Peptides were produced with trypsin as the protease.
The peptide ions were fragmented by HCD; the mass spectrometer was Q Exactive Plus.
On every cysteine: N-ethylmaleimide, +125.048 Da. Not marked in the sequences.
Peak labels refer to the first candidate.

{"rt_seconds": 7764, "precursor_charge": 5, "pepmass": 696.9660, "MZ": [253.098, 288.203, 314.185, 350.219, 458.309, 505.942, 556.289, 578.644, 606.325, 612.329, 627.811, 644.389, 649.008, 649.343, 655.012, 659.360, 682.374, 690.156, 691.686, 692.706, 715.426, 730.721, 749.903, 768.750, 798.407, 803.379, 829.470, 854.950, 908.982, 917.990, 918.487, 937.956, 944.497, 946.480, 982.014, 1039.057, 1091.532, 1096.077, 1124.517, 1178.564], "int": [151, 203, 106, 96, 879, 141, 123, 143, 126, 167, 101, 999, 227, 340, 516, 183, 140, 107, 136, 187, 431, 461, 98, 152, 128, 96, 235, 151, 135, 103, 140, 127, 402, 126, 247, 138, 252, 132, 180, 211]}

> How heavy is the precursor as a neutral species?
Result 3479.794 Da; calc: (m/z − 1.00728) × 5.

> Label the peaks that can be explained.
288.203  y2+ +LR
458.309  y4+ +GI
644.389  y5+ +W
715.426  y6+ +A
829.470  y7+ +N
944.497  y8+ +D
1091.532  y9+ +M[Oxidation]
1178.564  y10+ +S
350.219  b3+ +HVI
505.942  b13+++
578.644  b15+++ +FA
917.990  b16++ +T
612.329  b16+++
982.014  b17++ +Q
655.012  b17+++
692.706  b18+++ +I
730.721  b19+++ +N
946.480  b25+++
314.185  y5-NH3++
908.982  b16-H2O++
918.487  b16++ 13C

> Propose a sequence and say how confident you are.
HVILGTQQFKPHEFATQINLSM[Oxidation]DNAWGILR
Confidence: very high, 99%

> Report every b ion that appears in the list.
b3, b13, b15, b16, b17, b18, b19 and b25.

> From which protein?
Eukaryotic translation initiation factor 3 subunit D-1 (eIF3d1, Q9VCK0), residues 470 to 499.

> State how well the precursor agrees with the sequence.
Since the calculated m/z is 696.9627, the error works out to +4.7 ppm.

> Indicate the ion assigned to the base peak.
The signal at m/z 644.389 is annotated y5+: the last 5 residues (WGILR), charge 1+.